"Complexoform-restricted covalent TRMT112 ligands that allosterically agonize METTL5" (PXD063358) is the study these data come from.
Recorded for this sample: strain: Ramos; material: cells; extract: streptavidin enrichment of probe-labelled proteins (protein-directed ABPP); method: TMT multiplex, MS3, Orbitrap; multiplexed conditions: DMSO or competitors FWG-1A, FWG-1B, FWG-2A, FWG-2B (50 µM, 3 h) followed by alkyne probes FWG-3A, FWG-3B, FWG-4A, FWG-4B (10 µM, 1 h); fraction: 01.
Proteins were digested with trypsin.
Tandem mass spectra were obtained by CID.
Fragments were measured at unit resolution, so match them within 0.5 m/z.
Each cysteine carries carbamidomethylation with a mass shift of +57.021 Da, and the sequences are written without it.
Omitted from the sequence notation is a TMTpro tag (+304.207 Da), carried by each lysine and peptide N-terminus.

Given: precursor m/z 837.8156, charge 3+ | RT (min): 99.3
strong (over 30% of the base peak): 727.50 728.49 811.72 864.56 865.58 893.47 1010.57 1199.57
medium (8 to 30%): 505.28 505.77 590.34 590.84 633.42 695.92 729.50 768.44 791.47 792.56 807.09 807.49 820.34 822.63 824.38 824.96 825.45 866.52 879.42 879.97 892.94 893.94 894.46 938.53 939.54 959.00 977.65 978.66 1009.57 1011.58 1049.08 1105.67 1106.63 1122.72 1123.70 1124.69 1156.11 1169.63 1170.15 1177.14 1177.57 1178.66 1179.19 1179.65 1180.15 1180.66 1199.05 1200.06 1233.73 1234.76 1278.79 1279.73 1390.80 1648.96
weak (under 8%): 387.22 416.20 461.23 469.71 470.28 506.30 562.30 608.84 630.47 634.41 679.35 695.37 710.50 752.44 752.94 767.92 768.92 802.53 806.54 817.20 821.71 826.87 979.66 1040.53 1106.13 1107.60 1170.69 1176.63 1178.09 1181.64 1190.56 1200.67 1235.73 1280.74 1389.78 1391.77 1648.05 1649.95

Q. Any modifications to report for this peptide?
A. No.

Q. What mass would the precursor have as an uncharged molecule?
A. Result 2510.425 Da; calc: (m/z − 1.00728) × 3.

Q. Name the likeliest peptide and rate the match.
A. SLQTGFAIGVQQLHPTLIQR (0.99)

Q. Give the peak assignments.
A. y6 at 727.50 | y7 at 864.56 | b14^2 at 893.47 | b7 at 1009.57 | b8 at 1122.72 | b2 at 505.28 | y9 at 1105.67 | b9 at 1179.65 | b13^2 at 824.96 | b5 at 791.47 | y8 at 977.65 | b3 at 633.42 | b6 at 938.53 | y10 at 1233.73 | b10 at 1278.79 | b17^2 at 1049.08 | y12 at 1389.78 | y5 at 630.47 | b13 at 1648.05 | y3 at 416.20 | y6-17 at 710.50 | b12^2 at 767.92

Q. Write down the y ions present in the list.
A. y3, y5, y6, y7, y8, y9, y10 and y12.

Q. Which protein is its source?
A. RNA-binding protein 38 (RBM38, Q9H0Z9), residues 117 to 136.